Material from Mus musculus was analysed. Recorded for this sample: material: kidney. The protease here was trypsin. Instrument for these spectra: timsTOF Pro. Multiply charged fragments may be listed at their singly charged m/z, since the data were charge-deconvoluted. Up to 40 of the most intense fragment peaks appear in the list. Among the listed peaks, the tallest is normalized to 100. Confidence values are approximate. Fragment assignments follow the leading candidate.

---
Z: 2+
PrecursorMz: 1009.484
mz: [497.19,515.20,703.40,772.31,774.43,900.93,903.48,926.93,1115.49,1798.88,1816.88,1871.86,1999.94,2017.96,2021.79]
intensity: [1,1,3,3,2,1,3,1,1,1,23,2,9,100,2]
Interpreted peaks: y(6) 703.40, y(7) 774.43, y(8) 903.48, y(15) 1816.88, b(5) 515.20, b(7) 772.31, b(9) 1115.49, b(16) 1871.86, y(15)-H2O 1798.88, precursor 2017.96
Best candidate: SNPSEQEEK[hydroxyisobutyryl]EAESQLVK
Confidence: 40%
Not ruled out: none